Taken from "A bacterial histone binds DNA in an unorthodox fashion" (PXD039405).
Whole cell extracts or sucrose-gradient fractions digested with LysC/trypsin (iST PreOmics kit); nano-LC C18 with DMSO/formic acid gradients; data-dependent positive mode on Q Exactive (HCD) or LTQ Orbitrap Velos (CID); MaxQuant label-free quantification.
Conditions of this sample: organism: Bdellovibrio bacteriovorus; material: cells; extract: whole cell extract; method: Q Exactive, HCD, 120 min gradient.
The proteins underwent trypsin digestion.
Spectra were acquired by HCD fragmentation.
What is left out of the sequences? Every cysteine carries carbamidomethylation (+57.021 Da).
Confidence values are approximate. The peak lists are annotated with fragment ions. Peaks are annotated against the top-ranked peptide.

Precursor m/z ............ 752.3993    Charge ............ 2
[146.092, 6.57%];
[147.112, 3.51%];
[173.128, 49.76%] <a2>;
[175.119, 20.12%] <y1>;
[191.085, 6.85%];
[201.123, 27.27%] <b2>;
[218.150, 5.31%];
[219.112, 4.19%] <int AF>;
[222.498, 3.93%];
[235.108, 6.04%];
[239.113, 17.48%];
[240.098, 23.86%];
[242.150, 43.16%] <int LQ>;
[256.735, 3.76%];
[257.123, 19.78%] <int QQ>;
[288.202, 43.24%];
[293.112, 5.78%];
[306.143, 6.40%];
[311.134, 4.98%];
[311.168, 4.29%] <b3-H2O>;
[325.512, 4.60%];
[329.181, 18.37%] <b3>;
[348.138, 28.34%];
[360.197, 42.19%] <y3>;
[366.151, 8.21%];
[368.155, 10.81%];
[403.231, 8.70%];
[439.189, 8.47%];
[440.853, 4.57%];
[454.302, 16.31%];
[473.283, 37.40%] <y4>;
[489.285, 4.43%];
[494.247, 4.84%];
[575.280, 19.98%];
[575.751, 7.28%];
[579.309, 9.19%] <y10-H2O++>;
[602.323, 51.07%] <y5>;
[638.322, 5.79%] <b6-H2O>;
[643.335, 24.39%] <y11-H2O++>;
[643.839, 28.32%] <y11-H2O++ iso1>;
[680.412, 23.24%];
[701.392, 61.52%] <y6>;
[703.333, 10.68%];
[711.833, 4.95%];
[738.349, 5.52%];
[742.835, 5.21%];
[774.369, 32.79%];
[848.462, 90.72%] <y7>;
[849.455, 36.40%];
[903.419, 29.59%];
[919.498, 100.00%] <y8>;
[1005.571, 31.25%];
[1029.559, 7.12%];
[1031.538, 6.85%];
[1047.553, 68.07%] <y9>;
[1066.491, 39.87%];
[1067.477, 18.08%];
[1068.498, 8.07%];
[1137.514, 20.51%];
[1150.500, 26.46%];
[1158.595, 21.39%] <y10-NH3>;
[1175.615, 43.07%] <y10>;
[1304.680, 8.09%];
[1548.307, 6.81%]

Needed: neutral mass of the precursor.
1502.784 Da, found by subtracting 1.00728 from the m/z and multiplying the difference by 2.

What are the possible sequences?
SLQQQAFVEIGQR (99%)
Apparently also in the isolation window: MSFAYEAQGDDLR, 2+, precursor 751.83. Ions: y2 288.20, y3 403.23, y5 575.28, y6 703.33, y7 774.37, y8 903.42, y10 1137.51